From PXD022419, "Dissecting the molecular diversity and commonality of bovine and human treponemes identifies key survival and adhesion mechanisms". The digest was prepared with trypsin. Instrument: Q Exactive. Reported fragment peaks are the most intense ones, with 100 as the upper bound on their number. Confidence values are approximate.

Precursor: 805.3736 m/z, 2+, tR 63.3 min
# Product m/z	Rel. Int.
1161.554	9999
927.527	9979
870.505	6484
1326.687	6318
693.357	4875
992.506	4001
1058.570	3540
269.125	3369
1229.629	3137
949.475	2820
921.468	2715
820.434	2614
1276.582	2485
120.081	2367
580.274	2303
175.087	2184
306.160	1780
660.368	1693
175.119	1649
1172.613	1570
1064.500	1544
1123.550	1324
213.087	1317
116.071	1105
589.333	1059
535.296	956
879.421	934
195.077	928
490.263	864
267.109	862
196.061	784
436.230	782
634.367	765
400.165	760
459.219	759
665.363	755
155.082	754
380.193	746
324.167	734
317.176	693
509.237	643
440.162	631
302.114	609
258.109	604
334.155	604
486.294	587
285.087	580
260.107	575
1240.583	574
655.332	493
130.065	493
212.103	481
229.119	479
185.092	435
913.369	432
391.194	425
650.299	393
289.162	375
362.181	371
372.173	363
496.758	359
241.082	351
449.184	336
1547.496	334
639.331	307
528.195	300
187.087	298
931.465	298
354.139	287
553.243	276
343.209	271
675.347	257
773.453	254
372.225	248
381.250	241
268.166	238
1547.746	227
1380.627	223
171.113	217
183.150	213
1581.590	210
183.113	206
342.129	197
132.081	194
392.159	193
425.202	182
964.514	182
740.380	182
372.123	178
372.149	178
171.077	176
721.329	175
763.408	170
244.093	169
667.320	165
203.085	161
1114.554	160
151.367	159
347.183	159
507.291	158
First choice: FWDPDEGEVVFGGR (good, 90%)
Modified residues: none
Elemental formula: C74H100N18O23
Monoisotopic mass: 1608.7209 Da
Precursor error: +7.3 ppm
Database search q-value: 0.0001
Protein: ABC transporter ATP-binding protein (FUT82_14270, A0A0B7GV16)
Location: 396-409
Precursor neutral mass: 1608.733 Da
Order taken from the database: F1-W2
Ion assignments:
175.119 y1+ +R
289.162 y3+ +GG
436.230 y4+ +F
535.296 y5+ +V
634.367 y6+ +V
763.408 y7+ +E
820.434 y8+ +G
949.475 y9+ +E
1064.500 y10+ +D
1161.554 y11+ +P
1276.582 y12+ +D
334.155 b2+ +FW
449.184 b3+ +D
931.465 y9-H2O+
306.160 a2+
342.129 internal PDE
528.195 internal PDEGE
120.081 imm(F)
Probable second peptide in the scan: HEIEALIDAMQENP (2+, m/z 805.38): y1+ 116.071, b2+ 267.109, b3+ 380.193, b4+ 509.237, b5+ 580.274, b6+ 693.357, b8+ 921.468, b9+ 992.506, b10+ 1123.550